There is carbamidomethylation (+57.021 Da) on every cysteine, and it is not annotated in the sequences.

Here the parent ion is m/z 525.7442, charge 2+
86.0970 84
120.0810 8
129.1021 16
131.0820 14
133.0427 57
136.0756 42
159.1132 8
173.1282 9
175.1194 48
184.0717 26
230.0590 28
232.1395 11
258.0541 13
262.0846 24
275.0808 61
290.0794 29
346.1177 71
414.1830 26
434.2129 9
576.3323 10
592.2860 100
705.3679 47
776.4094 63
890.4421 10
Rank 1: CNAISAGAMR, 99%
PTMs: only the fixed ones | Chemical formula: C40H71N15O14S2 | Calculated monoisotopic mass: 1049.4746 Da | Observed mass: 1049.474 Da
Peak annotations: immonium L/I (86.10); a1 (133.04); y1 (175.12); b2-NH3 (258.05); b2 (275.08); b3 (346.12); y4 (434.21); y6 (592.29); y7 (705.37); y8 (776.41); y9 (890.44)

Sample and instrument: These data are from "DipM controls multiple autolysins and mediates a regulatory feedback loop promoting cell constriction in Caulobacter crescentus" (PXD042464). The sample was prepared from Caulobacter vibrioides. The study maps protein interaction partners of the cell-division regulator DipM and its autolysin targets in Caulobacter crescentus by crosslinking co-immunoprecipitation and mass spectrometry. These runs belong to the SdpA-FLAG bait experiment, in which the FLAG-tagged lytic transglycosylase SdpA is compared with an untagged SdpA control strain. Sample conditions: strain: NA1000 derivative; material: cells; extract: anti-FLAG co-immunoprecipitation after formaldehyde crosslinking. The digestion used trypsin. The spectra come from Q Exactive Plus, and fragmentation was by HCD.